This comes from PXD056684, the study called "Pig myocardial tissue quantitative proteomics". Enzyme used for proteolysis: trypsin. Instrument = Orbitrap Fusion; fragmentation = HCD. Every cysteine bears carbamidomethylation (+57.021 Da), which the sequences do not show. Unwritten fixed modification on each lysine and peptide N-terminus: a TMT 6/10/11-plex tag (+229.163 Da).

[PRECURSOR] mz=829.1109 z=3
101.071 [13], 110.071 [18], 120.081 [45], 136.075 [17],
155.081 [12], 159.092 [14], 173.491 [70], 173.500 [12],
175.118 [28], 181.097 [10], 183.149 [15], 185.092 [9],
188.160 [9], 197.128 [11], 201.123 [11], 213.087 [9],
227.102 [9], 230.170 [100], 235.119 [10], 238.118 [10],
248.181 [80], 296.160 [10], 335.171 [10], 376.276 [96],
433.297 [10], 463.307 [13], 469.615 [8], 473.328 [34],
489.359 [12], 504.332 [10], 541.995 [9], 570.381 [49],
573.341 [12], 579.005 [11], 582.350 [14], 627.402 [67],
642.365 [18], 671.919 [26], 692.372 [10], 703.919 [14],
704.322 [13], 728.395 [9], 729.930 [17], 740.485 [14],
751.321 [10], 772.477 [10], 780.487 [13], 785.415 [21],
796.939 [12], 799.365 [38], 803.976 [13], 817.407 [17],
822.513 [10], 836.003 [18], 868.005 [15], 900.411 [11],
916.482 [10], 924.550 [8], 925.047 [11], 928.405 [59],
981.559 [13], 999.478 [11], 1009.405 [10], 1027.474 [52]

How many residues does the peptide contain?
Its length is 19 residues.

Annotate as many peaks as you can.
376.276 -> y1 +K; 473.328 -> y2 +P; 570.381 -> y3 +P; 627.402 -> y4 +G; 740.485 -> y5 +L; 582.350 -> y10^2; 729.930 -> y13^2 +PPT; 799.365 -> b4; 928.405 -> b5 +E; 1027.474 -> b6 +V; 900.411 -> a5; 999.478 -> a6; 296.160 -> internal PPT; 120.081 -> imm. F; 230.170 -> whole tag

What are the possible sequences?
FCFDEVPPTPGPTALGPPK
Probability: 0.99
Also possible: none

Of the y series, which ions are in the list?
y1, y2, y3, y4, y5, y10 and y13.

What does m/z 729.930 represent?
The peak at m/z 729.930 is assigned to y13^2, which represents the last 13 residues (PPTPGPTALGPPK), charge 2+.

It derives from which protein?
Synaptopodin 2-like protein (A0A480SCG7), residues 863 to 881; the same sequence is also encoded elsewhere (other genes: 7).